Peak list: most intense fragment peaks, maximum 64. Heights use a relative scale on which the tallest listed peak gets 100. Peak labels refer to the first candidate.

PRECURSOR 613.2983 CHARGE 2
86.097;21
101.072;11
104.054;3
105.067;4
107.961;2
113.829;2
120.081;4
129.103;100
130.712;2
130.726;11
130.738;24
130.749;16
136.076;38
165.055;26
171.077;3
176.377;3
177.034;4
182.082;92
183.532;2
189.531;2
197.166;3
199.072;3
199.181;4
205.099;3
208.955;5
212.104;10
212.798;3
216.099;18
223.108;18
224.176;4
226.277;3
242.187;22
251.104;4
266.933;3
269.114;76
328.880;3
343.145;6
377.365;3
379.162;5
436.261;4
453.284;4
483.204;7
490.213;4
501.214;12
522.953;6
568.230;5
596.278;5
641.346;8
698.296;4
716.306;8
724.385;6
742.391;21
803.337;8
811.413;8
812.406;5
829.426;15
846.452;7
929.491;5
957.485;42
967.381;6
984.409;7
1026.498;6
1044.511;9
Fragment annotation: 182.082 = y1, 269.114 = y2, 984.409 = y9, 242.187 = b2, 453.284 = b4, 641.346 = b6, 742.391 = b7, 829.426 = b8, 957.485 = b9, 1044.511 = b10, 251.104 = y2-H2O, 379.162 = y3-H2O, 568.230 = y5-NH3, 967.381 = y9-NH3, 224.176 = b2-H2O, 436.261 = b4-NH3, 724.385 = b7-H2O, 811.413 = b8-H2O, 812.406 = b8-NH3, 1026.498 = b10-H2O, 929.491 = a9, 212.104 = internal PN, 216.099 = internal SQ, 343.145 = internal PNM, 501.214 = internal PNMGT, 86.097 = L/I immonium, 101.072 = Q immonium, 104.054 = M immonium, 136.076 = Y immonium
Proposed peptides:
- KLPNMGTSQSY | 0.99
Formula: C52H84N14O18S
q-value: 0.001
Protein's organism: Homo sapiens
Precursor neutral mass: 1224.582 Da
Residues whose order the peaks leave open: K1-L2, P3-N4, M5-G6

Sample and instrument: Origin (species): Homo sapiens. Keep in mind that nobody digested this sample with a protease before measuring it. Source instrument: Q Exactive HF.